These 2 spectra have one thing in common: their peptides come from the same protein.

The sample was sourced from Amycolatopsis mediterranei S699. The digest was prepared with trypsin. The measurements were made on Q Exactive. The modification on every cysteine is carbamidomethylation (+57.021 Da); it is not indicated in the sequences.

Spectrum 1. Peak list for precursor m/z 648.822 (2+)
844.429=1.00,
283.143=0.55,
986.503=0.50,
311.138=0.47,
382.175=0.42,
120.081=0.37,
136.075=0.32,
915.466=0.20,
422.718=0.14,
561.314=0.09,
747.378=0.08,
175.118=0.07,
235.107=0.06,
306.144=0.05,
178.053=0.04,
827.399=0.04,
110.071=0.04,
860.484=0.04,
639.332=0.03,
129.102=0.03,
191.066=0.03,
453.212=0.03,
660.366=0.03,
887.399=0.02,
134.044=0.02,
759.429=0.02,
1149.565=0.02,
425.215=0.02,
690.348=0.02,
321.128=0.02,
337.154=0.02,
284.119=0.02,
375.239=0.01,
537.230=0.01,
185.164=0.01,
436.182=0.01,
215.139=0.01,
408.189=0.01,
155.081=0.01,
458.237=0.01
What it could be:
#1 FYAAPGEWTVR	confident, 99%
Interpreted peaks:
120.081  F immonium
136.075  Y immonium
155.081  PG internal
175.118  y1
235.107  YA internal
283.143  a2
306.144  YAA internal
311.138  b2
382.175  b3
422.718  y7++
425.215  a4
453.212  b4
458.237  y8++
561.314  y4
747.378  y6
827.399  y7-NH3
844.429  y7
915.466  y8
986.503  y9
1149.565  y10

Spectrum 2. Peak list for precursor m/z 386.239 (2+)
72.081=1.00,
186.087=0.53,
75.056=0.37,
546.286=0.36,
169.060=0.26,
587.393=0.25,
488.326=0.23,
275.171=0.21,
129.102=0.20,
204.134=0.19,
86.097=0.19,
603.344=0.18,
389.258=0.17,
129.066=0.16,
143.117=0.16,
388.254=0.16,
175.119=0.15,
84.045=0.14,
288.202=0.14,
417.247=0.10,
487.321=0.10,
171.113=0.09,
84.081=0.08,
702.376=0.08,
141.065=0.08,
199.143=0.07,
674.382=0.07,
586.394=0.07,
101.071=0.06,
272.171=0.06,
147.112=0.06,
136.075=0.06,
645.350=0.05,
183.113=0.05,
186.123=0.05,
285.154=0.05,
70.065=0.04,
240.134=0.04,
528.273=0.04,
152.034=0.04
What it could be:
#1 GQVVLAGK	confident, 99%
Interpreted peaks:
72.081  V immonium
84.045  Q-NH3 immonium
84.081  K-NH3 immonium
86.097  L/I immonium
101.071  Q immonium
129.102  y1-H2O
147.112  y1
169.060  b2-NH3
186.087  b2
186.123  y2-H2O
199.143  VV internal
204.134  y2
275.171  y3
285.154  b3
388.254  y4
487.321  y5
586.394  y6
Probably mixed in: AGVEEIR/2 at m/z 387.21, with b2 129.066, y1 175.119, y2 288.202, y3 417.247, y4 546.286, y5 645.350, y6 702.376

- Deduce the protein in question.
  DUF1416 domain-containing protein (RAM_46230, A0A9R0UE84).

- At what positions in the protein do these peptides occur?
  GQVVLAGK (23-30), FYAAPGEWTVR (66-76).

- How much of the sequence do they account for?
  19/103 residues (18%).